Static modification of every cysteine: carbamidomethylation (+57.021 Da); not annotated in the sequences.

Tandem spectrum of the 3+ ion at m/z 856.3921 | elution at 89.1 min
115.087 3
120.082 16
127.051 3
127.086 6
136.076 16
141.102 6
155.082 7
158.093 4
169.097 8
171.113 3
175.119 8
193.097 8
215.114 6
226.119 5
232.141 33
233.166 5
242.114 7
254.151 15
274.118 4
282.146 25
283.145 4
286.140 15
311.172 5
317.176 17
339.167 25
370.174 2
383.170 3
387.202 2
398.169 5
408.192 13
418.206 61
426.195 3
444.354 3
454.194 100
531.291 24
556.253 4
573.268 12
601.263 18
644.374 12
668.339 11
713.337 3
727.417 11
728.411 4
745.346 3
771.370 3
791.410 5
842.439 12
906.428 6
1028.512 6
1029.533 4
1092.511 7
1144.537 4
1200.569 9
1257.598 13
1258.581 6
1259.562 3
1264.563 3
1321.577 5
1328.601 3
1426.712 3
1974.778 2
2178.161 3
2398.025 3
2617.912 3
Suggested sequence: (-17.03)-QGLGDFIGYSGPAGGDWDM(+15.99)LIGEGR (0.99)
PTMs: cyclisation to pyroglutamate on the N-terminus and oxidation on M19
Chemical formula: C113H163N29O38S
Error: +4.3 ppm
Share of listed intensity explained: 76%
Backbone bonds with an ion: 15 of 24
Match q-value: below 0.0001
Identified fragments: b5 (454.194), y4 (418.206), y2 (232.141), b4 (339.167), b3 (282.146), y5 (531.291), b6 (601.263), imm. Y (136.076), imm. F (120.082), internal LGD (286.140), a3 (254.151), y6 (644.374), a6 (573.268), y8-CH4SO (842.439), y11-CH4SO (1200.569), internal PA (169.097), y1 (175.119), y9 (1092.511), internal GP (155.082), internal SGP (242.114), y9-CH4SO (1028.512), internal GP-CO (127.086), internal PA-CO (141.102), y2-NH3 (215.114), a4 (311.172), internal PAGGD (398.169), y12 (1321.577), internal GPA (226.119), y7 (791.410), y1-NH3 (158.093), b8 (771.370), y11 (1264.563), internal GL (171.113), y14 2+ (745.346), y7-H2O 2+ (387.202)

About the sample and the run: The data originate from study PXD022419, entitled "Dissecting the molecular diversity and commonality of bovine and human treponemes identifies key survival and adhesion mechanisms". Proteins were proteolysed with trypsin. Instrument for these spectra: Q Exactive.